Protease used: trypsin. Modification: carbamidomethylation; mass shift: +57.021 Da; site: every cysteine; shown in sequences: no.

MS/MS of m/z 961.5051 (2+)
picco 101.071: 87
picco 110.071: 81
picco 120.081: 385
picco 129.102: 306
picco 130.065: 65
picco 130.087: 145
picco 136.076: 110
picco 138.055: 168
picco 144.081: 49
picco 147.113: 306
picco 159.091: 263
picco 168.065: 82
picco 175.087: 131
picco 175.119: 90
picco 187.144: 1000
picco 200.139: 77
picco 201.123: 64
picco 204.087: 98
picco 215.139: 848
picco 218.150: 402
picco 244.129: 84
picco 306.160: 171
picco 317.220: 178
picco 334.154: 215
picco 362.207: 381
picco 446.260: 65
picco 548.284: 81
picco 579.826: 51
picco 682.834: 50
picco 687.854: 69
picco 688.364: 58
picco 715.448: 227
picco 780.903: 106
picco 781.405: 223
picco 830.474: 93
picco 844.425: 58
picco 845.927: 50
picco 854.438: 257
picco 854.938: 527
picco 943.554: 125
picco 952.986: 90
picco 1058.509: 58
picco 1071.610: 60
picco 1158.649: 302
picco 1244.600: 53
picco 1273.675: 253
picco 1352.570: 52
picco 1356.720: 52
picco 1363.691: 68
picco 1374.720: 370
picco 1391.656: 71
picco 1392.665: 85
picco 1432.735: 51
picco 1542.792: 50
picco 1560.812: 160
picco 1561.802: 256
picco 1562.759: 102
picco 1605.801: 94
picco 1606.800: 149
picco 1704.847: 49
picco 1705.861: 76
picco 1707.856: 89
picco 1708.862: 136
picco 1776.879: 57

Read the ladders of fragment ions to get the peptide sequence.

For precursor m/z 961.5051 and charge 2+: neutral mass 1920.996 Da.

y series (read from the C-terminus; start 19.018, water plus a proton):
y1 147.113: +128.095 = K
y2 218.150: +71.037 = A
y3 317.220: +99.070 = V
y4 446.260: +129.040 = E
y6 715.448: +269.188 = possibly L/I + R
y7 830.474: +115.026 = D
y8 943.554: +113.080 = L/I
y9 1071.610: +128.056 = Q
y10 1158.649: +87.039 = S
y11 1273.675: +115.026 = D
y12 1374.720: +101.045 = T
y13 1560.812: +186.092 = W
Beyond the last y ion, up to the whole peptide (MH+): 361.19 = a gap, not read here

The b-ion series, read from the N-terminus, with a start of 1.007 (one proton):
b2 215.139: +214.132 = possibly L/I + T
b3 362.207: +147.068 = F
b4 548.284: +186.077 = W
b? 1605.801: +1057.517 = a gap, not read here
From the final b ion to the full peptide (MH+, water subtracted): 298.19 = a gap, not read here

Reading, N- to C-terminus: (214.132 Da)FWTDSQLD(269.188 Da)EVAK (unresolved stretches are given as masses). L stands for leucine or isoleucine, which have the same mass.

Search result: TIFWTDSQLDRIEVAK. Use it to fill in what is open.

- TI: calculated 214.132, observed 214.132
- RI: calculated 269.185, observed 269.188
Calculated mass 1920.995 Da; observed 1920.996 Da.

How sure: almost certain
Assigned peaks:
187.144 → a(2)
215.139 → b(2)
218.150 → y(2)
120.081 → imm(F)
362.207 → b(3)
1374.720 → y(12)
147.113 → y(1)
129.102 → y(1)-H2O
1158.649 → y(10)
159.091 → imm(W)
854.438 → y(14)++
1561.802 → y(13) M+1
1273.675 → y(11)
715.448 → y(6)
334.154 → int(FW)
317.220 → y(3)
306.160 → int(FW-CO)
1560.812 → y(13)
1606.800 → b(13) M+1
130.087 → y(1)-NH3
1708.862 → y(14) M+1
943.554 → y(8)
780.903 → y(13)++
1605.801 → b(13)
830.474 → y(7)
952.986 → prec-NH3++
1707.856 → y(14)
101.071 → imm(Q)
548.284 → b(4)
200.139 → y(2)-H2O
1705.861 → b(14) M+1
446.260 → y(4)
201.123 → y(2)-NH3
1071.610 → y(9)
844.425 → b(14)-NH3++
1356.720 → y(12)-H2O
579.826 → y(10)++
845.927 → y(14)-NH3++
1542.792 → y(13)-H2O
1704.847 → b(14)